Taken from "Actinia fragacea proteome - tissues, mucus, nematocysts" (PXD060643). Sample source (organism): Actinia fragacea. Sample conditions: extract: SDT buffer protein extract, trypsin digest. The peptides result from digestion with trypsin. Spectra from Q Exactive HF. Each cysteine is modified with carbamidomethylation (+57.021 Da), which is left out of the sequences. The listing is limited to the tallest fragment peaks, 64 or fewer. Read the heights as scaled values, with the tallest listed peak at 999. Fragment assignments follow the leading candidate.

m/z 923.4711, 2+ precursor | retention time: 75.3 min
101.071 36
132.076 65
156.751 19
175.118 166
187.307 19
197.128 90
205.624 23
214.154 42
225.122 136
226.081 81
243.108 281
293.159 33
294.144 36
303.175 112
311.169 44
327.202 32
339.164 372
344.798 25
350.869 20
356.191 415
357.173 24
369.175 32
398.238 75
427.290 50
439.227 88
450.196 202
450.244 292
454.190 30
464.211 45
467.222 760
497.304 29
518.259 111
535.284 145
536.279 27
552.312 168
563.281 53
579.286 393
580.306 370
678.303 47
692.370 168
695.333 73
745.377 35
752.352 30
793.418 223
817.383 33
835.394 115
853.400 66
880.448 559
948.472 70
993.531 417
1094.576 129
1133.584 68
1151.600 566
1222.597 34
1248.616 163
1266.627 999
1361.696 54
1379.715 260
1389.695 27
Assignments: y11+ at 1266.627, b4+ at 467.222, y10+ at 1151.600, y7+ at 880.448, y8+ at 993.531, internal-LNQ at 356.191, y4+ at 579.286, b3+ at 339.164, b5+ at 580.306, y3+ at 450.244, internal-NQ at 243.108, y12+ at 1379.715, y6+ at 793.418, b4-NH3+ at 450.196, y5+ at 692.370, a5+ at 552.312, y1+ at 175.118, y11-H2O+ at 1248.616, b2+ at 225.122, y9+ at 1094.576, b8-H2O+ at 835.394, y2+ at 303.175, internal-IEFQ at 518.259, a2+ at 197.128, a4+ at 439.227, b6+ at 695.333, b9-H2O+ at 948.472, y10-H2O+ at 1133.584, b8+ at 853.400, y12-H2O+ at 1361.696, b5-NH3+ at 563.281, b6-NH3+ at 678.303, a3+ at 311.169, Q immonium at 101.071, y13-H2O++ at 745.377, b7+ at 752.352, internal-QID at 357.173
Best match: (pyro)-QLNQIDGTLSTIEFQR
Posterior probability: 99%
PTMs: cyclisation to pyroglutamate on the N-terminus
Calculated mass: 1844.9268 Da
Error: +0.4 ppm
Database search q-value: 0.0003
Source protein: Charged multivesicular body protein 4b-like (LOC116300389, A0A6P8IEC3)
Position in protein: 72-87
Precursor neutral mass: 1844.928 Da
Residues the ladder does not order: Q1-L2